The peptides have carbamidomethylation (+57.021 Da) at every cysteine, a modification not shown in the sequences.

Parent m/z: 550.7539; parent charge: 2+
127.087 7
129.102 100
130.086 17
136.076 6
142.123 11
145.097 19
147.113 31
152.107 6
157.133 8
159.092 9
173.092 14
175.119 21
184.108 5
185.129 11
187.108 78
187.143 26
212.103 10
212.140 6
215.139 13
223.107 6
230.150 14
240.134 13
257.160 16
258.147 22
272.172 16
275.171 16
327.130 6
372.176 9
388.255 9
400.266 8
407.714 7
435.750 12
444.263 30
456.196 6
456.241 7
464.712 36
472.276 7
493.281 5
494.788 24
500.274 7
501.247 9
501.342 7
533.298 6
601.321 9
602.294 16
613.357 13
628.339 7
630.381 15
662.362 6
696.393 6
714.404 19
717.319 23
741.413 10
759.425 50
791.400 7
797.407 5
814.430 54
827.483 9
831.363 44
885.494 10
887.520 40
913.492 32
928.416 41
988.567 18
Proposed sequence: ATPNDTYYR
Confidence in the match: 99%
Formula: C48H69N13O17; Theoretical neutral mass: 1099.4934 Da; Precursor mass error: -0.2 ppm; Explained intensity: 21%; Bonds covered: 6 of 8; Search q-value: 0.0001; Protein match: Subtilisin-like serine protease (Ferpe_1165, H9UCM0); Specificity: one end was not made by the enzyme; Residues the ladder does not order: A1-T2
Peak assignments: imm(Y) at 136.076, a2 at 145.097, b2 at 173.092, y1 at 175.119, int. PND at 327.130, y7-NH3++ at 456.196, y7++ at 464.712, y3 at 501.247, y4 at 602.294, y5 at 717.319, y6 at 831.363, y7 at 928.416

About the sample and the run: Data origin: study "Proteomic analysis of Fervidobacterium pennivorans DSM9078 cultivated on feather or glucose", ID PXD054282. This one is from Fervidobacterium pennivorans DSM 9078. Recorded for this sample: strain: DSM 9078; genome: CP003260. The proteins were cleaved with trypsin. Acquired on Orbitrap Exploris 480.